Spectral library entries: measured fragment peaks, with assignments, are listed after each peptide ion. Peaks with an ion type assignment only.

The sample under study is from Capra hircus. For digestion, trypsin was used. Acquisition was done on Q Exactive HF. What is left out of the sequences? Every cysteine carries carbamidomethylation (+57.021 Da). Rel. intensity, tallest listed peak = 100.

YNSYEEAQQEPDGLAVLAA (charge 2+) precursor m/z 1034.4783
157.1333 33 int(LA-CO)
161.0918 17 y2
171.1127 18 int(GL)
185.1283 67 int(LA)
213.0866 30 int(PD)
270.1078 92 int(PDG)
274.1757 31 y3
278.1133 64 b2
284.1965 16 int(LAV)
365.1447 18 b3
380.1451 12 int(SYE)
383.1906 30 int(PDGL)
454.2287 69 int(PDGLA)
510.1984 15 b4-H2O
553.2982 49 int(PDGLAV)
768.2839 11 b6-H2O
786.2925 14 b6
826.4625 26 y9
857.3344 29 b7
968.3613 16 b8-NH3
1113.4481 46 b9
1225.4736 28 b10-NH3
1242.4913 100 b10
1511.5907 46 b13
1695.7148 11 b15
Reliability: 0.99

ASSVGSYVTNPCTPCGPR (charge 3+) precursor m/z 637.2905
136.0757 58 immonium Y
159.0764 26 b2
173.1285 11 int(VT-CO)
175.1190 27 y1
187.1078 14 int(SV)
201.1235 12 int(VT)
216.0979 21 int(TN)
228.0980 34 b3-H2O
246.1085 8 b3
258.0907 14 int(PC)
263.1388 7 int(YV)
290.1139 12 int(GSY-H2O)
293.6426 16 y5 2+
308.1242 10 int(GSY)
327.1663 16 b4-H2O
335.1613 7 y6-H2O 2+
359.1383 10 int(PCT)
471.2196 9 b6-H2O
472.7081 50 y8 2+
489.2274 7 b6
586.2773 83 y5
687.3240 46 y6
847.3539 24 y7
944.4074 100 y8
948.4470 7 b10-H2O
1058.4518 13 y9
1159.4965 15 y10
Reliability: 0.99

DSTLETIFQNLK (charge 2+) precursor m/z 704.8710
120.0807 31 immonium F
129.1020 13 y1-H2O
147.1127 18 y1
175.0709 12 a2
185.0553 6 b2-H2O
187.1438 43 int(TL-CO)
203.0661 12 b2
215.1386 22 int(TL)
243.1339 12 int(LE)
276.1339 13 int(FQ)
286.1027 100 b3-H2O
304.1131 31 b3
326.1697 12 int(TLE-H2O)
344.1807 16 int(TLE)
357.2126 5 y3-NH3
374.2390 23 y3
390.1751 5 int(FQN)
399.1863 22 b4-H2O
417.1973 4 b4
484.2859 5 y4-H2O
485.2706 11 y4-NH3
502.2971 13 y4
632.3399 10 y5-NH3
649.3653 50 y5
762.4505 19 y6
863.4951 59 y7
974.5242 14 y8-H2O
992.5408 52 y8
1105.6202 16 y9
Reliability: 0.99